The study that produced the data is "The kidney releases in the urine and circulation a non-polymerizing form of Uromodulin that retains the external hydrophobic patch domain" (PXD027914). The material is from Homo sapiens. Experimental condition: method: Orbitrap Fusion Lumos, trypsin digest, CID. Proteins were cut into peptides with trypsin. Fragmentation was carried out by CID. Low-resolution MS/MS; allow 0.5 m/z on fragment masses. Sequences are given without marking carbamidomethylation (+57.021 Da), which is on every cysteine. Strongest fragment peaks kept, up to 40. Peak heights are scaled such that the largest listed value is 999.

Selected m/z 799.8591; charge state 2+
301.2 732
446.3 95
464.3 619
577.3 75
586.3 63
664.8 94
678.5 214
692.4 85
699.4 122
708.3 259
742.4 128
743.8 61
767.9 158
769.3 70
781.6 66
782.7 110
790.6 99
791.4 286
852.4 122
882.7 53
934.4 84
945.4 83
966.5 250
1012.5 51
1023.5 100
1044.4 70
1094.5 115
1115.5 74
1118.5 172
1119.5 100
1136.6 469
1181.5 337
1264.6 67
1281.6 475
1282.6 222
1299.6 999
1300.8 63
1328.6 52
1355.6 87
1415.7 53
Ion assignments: y(10)^2 678.5, y(11)^2 742.4, parent-H2O^2 790.6, y(6) 945.4, y(7) 1044.4, y(10) 1355.6
Suggested sequence: DKPDVVNWM[Oxidation]CYR
Confidence: leaning, 80%
Other possibilities: none of these - doubtful, 20%